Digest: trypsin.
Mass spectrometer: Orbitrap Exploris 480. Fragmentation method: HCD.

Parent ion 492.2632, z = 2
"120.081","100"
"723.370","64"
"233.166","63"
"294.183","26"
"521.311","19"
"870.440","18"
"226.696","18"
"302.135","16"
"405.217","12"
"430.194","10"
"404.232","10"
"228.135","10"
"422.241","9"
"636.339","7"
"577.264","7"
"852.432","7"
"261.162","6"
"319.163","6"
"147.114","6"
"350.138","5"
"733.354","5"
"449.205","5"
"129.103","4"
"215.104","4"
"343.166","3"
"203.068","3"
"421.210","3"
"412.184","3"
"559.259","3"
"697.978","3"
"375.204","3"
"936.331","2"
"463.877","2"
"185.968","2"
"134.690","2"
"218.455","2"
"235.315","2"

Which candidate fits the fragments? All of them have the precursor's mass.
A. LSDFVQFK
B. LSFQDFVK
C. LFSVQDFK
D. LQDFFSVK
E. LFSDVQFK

The answer is E.

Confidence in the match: 99%
Peak labels: 147.114 [y1]; 294.183 [y2]; 422.241 [y3]; 521.311 [y4]; 636.339 [y5]; 723.370 [y6]; 870.440 [y7]; 261.162 [b2]; 129.103 [y1-H2O]; 404.232 [y3-H2O]; 405.217 [y3-NH3]; 852.432 [y7-H2O]; 233.166 [a2]; 203.068 [internal SD]; 215.104 [internal DV]; 228.135 [internal VQ]; 302.135 [internal SDV]; 343.166 [internal DVQ]; 350.138 [internal FSD]; 375.204 [internal VQF]; 430.194 [internal SDVQ]; 449.205 [internal FSDV]; 120.081 [immonium F]